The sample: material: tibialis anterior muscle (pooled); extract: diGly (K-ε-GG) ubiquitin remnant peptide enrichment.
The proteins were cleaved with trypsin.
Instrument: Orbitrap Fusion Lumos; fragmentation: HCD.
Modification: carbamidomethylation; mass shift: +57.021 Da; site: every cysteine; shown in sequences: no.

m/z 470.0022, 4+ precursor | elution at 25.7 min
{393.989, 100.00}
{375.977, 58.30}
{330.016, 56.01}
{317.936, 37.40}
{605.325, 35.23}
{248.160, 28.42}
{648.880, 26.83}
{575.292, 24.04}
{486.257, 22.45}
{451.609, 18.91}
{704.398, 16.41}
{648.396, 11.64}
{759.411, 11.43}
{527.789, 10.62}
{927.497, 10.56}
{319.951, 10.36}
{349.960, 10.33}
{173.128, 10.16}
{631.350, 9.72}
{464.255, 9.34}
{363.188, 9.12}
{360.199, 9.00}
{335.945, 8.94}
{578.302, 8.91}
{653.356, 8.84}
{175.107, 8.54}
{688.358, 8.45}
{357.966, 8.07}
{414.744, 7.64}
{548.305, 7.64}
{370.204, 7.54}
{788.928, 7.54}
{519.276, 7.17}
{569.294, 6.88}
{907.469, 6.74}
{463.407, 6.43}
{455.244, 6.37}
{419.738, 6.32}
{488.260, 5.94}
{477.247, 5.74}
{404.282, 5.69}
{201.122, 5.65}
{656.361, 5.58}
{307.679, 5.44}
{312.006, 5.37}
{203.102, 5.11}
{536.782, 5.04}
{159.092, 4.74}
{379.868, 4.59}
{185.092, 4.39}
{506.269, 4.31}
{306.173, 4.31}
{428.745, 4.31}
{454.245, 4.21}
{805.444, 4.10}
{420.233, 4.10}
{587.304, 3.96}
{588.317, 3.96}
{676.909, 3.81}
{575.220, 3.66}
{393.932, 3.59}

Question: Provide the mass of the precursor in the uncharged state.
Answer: It is 1875.980 Da, since (m/z − 1.00728) × 4 gives that value.

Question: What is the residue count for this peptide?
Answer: The peptide has 15 residues.

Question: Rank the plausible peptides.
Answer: RKGWQTVDTTVK(+114.04)DTK
Conf.: 99%

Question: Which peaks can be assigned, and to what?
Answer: {"y4": 605.325, "y2": 248.160, "b8++": 486.257, "y5": 704.398, "y3": 363.188, "b10-H2O++": 578.302, "b6-H2O++": 370.204, "b7-H2O++": 419.738, "b8-H2O++": 477.247, "b5": 656.361, "b9++": 536.782, "immonium W": 159.092, "b7++": 428.745, "y6": 805.444, "b7-NH3++": 420.233, "b10++": 587.304}

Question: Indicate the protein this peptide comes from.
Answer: Titin (Ttn, A2ASS6), residues 15916 to 15930.

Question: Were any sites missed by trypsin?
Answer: Missed after R1 and K2; count 2.

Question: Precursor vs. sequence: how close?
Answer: theoretical_mz=470.0023; error=-0.3 ppm.